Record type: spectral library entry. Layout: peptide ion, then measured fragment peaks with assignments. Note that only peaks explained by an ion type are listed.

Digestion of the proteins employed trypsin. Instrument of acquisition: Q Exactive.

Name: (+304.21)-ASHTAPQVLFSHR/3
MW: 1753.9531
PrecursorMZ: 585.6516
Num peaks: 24
101.071 72 Imm-Q
110.072 999 Imm-H
158.092 93 y(1)-NH3
175.119 586 y(1)
198.124 79 internal PQ-CO
226.118 255 internal PQ
300.672 222 b(3)++
305.208 94 intact tag
342.191 417 b(4)-H2O++
351.196 226 b(4)++
376.245 239 b(1)
377.708 84 b(5)-H2O++
445.266 104 b(2)-H2O
463.275 231 b(2)
546.279 107 y(4)
582.328 78 b(3)-H2O
659.360 236 y(5)
758.425 166 y(6)
772.418 103 b(5)
790.907 98 b(12)++
791.405 104 b(12)++ isotope
886.482 104 y(7)
983.545 346 y(8)
1054.569 78 y(9)
Conf.: good, 90%